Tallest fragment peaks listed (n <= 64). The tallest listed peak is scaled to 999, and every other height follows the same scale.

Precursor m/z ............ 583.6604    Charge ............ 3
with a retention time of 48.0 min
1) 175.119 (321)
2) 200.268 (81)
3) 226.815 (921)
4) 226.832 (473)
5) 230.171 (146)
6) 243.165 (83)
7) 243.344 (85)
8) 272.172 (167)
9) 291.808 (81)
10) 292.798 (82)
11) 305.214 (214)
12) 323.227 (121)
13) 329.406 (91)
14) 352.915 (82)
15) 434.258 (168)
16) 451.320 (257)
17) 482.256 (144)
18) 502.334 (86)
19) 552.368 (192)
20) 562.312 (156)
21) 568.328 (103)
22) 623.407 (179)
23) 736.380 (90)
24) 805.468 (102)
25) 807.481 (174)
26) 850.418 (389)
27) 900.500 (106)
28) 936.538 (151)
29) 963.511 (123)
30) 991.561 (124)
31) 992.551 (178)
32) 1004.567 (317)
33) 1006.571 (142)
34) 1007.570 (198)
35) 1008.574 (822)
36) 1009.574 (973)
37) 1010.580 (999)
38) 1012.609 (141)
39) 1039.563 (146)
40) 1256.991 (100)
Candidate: (+304.21)-EQSSNLYATK(+304.21)
Estimated probability: 99%
Calculated mass: 1747.9602 Da | Precursor mass error: -0.5 ppm | From protein: Alpha/beta hydrolase superfamily protein (Bd3689, Q6MH67) | Position in protein: 87-96 | Protein's organism: Bdellovibrio bacteriovorus | Observed mass: 1747.959 Da
Identified fragments: intact tag 305.214, b1 434.258, y1 451.320, y2 552.368, b2 562.312, y3 623.407, b4 736.380, b5 850.418, b6 963.511

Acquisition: The analysed material came from Bdellovibrio bacteriovorus HD100. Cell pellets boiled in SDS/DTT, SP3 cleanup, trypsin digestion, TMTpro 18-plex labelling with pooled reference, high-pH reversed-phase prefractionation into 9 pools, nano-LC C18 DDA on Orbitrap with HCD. Experimental condition: strain: HD100 and K-12 MG1655; material: cell pellet; genotype: wild type; medium: Ca/HEPES buffer. enzyme=trypsin. Run on Orbitrap Fusion Lumos.